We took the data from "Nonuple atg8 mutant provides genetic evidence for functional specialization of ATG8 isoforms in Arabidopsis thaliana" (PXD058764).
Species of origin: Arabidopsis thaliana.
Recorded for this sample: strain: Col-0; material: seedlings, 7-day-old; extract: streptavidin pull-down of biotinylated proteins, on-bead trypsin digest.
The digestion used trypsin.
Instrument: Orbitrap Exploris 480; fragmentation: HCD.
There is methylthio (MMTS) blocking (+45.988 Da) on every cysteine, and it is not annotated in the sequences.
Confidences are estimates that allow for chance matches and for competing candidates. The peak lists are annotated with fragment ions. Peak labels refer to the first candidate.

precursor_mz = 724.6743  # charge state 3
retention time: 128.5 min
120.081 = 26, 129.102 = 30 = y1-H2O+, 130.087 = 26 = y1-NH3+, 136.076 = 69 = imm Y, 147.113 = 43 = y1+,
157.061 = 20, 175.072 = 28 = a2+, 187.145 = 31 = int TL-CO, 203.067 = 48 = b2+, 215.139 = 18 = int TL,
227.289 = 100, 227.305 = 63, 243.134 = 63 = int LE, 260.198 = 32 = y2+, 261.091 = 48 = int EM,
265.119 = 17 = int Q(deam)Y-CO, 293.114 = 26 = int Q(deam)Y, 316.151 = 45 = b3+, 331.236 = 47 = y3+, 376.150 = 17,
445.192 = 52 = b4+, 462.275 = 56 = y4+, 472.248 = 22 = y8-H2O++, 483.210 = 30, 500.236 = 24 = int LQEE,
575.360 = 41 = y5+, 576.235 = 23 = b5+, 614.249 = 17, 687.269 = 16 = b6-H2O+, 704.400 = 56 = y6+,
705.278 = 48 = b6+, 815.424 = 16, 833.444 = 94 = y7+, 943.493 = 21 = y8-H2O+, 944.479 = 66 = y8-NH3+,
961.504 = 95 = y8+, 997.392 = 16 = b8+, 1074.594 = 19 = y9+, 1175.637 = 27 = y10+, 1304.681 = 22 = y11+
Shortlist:
#1 SDLEMQ(deam)YETLQEELMALK (prob. 99%)
Mods: deamidation on Q6 | Calculated mass: 2171.0014 Da | Precursor mass error: -0.1 ppm | Matched intensity: 81% | Bonds covered: 16 of 17 | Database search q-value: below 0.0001 | From protein: Keratin, type I cytoskeletal 9 (KRT9, P35527) | Precursor neutral mass: 2171.001 Da | Residues whose order the peaks leave open: S1-D2